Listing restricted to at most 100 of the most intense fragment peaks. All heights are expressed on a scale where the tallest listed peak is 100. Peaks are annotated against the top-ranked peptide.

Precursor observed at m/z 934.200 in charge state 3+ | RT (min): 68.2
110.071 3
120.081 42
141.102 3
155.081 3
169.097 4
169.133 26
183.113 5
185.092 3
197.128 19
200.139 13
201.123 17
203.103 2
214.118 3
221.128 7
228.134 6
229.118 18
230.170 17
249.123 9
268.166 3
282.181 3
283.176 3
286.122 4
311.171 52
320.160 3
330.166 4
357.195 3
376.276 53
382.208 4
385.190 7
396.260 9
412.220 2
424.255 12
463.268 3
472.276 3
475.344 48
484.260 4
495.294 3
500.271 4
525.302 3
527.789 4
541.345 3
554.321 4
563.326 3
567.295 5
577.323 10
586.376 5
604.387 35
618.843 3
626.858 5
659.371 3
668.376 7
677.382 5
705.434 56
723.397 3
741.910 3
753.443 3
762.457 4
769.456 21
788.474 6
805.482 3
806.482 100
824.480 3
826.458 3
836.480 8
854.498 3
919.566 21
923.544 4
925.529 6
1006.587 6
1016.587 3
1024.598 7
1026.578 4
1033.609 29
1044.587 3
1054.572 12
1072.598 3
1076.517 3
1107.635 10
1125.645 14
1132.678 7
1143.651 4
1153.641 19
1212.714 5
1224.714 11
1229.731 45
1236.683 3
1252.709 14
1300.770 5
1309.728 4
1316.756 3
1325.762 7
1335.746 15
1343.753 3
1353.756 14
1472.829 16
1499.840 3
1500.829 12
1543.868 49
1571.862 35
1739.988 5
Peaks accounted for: y5 (806.482), y4 (705.434), y1 (376.276), internal PVN (311.171), a15 (1543.868), y2 (475.344), y9 (1229.731), imm. F (120.081), y3 (604.387), b15 (1571.862), y7 (1033.609), internal PV-CO (169.133), y6 (919.566), b7 (769.456), internal PV (197.128), b11 (1153.641), b2 (229.118), whole tag (230.170), a2 (201.123), a14 (1472.829), b13-H2O (1335.746), b13 (1353.756), a11 (1125.645), b12 (1252.709), internal NI-CO (200.139), b14 (1500.829), b10 (1054.572), internal PVNI (424.255), a12 (1224.714), b11 2+ (577.323), internal TF (249.123), internal PGMV (385.190), internal TF-CO (221.128), y8 (1132.678), b13-H2O 2+ (668.376), a13 (1325.762), internal NI (228.134), y5-H2O (788.474), b13 2+ (677.382), b12 2+ (626.858), y10 (1300.770), y3-H2O (586.376), y9-NH3 (1212.714), internal APVN (382.208), internal PGM (286.122), internal AP (169.097), b10 2+ (527.789), a10 (1026.578), b5 (500.271), b3 (330.166), internal PGMVV (484.260), a5 (472.276), internal PVNIT (525.302), internal TT-H2O (185.092), internal TFA (320.160), y13 2+ (824.480), internal VN (214.118), internal PG (155.081), internal APV (268.166), b14-H2O 2+ (741.910), internal AP-CO (141.102), internal TT (203.103)
Potential peptides:
#1 VETGILRPGMVVTFAPVNITTEVK(tmt)	high
Matched intensity: 87%; Source protein: Elongation factor 1-alpha 2 (Eef1a2, P62631); Species: Mus musculus

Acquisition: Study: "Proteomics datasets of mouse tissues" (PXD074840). Organism of origin: Mus musculus. The sample: strain: C57BL/6N; sex: male and female mixed in TMT set. Digestion protease: trypsin. Spectra were recorded on Orbitrap Exploris 240 using HCD fragmentation.